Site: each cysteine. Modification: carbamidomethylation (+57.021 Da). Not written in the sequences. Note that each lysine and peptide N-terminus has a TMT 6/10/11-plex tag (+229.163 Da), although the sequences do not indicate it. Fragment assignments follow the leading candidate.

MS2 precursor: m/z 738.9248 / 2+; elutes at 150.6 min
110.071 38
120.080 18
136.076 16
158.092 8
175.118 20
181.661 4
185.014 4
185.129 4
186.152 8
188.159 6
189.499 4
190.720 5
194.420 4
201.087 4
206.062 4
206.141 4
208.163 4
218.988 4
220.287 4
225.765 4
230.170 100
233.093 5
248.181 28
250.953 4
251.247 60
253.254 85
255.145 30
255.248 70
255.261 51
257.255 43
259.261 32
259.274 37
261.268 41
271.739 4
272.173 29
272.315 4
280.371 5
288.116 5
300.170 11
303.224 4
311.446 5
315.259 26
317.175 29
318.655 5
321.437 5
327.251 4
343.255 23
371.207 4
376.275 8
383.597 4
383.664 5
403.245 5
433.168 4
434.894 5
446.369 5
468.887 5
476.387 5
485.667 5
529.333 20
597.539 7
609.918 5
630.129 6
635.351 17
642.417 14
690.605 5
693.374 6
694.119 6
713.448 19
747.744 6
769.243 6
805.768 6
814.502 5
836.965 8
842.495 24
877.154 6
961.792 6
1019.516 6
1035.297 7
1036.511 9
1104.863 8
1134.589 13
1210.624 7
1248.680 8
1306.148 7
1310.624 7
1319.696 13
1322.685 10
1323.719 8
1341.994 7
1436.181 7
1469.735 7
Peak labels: 136.076 Imm-Y, 158.092 y1-NH3, 175.118 y1, 230.170 whole tag, 255.145 y2-NH3, 272.173 y2, 315.259 a1, 343.255 b1, 371.207 int WIA, 529.333 b2, 635.351 y5, 642.417 b3, 713.448 b4, 814.502 a5, 842.495 b5, 1134.589 y9
Top hit: IWIAEYSIPR
How sure: 99%
Intensity explained: 29%; Backbone bonds with an ion: 7 of 9; Precursor neutral mass: 1475.835 Da; Order taken from the database: Y6-I8

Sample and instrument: organism=Mytilus galloprovincialis. The sample: material: oocytes; multiplexed conditions: seawater control, DMSO 1.5 M, ethylene glycol 1.5 M, each cryoprotectant with flash freezing or monitored slow freezing; fraction: 7. Peptides were produced with trypsin as the protease. Note that the instrument was LTQ Orbitrap Elite.